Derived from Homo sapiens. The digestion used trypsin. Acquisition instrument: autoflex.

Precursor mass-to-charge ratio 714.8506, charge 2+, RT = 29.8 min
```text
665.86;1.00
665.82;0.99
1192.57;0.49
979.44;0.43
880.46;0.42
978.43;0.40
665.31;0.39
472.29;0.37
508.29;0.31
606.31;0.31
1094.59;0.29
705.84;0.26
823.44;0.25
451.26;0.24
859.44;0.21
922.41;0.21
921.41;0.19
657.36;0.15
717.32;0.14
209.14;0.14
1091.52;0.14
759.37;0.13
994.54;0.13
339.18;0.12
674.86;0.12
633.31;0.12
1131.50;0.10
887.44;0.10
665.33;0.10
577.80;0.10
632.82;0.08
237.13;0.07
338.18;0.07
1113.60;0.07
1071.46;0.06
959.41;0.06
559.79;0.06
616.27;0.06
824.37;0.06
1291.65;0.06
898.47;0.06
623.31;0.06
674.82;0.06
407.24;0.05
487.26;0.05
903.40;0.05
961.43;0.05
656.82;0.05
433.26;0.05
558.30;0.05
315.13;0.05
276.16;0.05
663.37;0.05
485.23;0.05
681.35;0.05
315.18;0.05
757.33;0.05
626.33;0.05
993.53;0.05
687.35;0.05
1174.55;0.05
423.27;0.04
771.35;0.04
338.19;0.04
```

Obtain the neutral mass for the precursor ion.
Applying (m/z − 1.00728) × 2 yields 1427.687 Da.

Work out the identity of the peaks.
{"precursor-H3PO4 2+": 665.86, "y11": 1192.57, "y9 isotope": 979.44, "y9-H3PO4": 880.46, "y9": 978.43, "y4": 472.29, "b5": 508.29, "y11-H3PO4": 1094.59, "precursor-H2O 2+": 705.84, "y8-H3PO4": 823.44, "b4": 451.26, "b9-H3PO4": 859.44, "y8 isotope": 922.41, "y8": 921.41, "a2": 209.14, "y10": 1091.52, "b2": 237.13, "y7": 824.37, "y12": 1291.65, "y8-H2O": 903.40, "y9-NH3": 961.43, "b4-H2O": 433.26, "y10-H3PO4": 993.53, "y11-H2O": 1174.55, "a4": 423.27, "b3": 338.19}

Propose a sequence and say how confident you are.
HVTLGPGQS[Phospho]PLSR
Match probability: 99%
Likely co-fragmented peptide: AFGPGLQGGSAGSPAR, 2+, precursor 715.36. Ions: y5 487.26, y6 558.30, y9 759.37, y10 887.44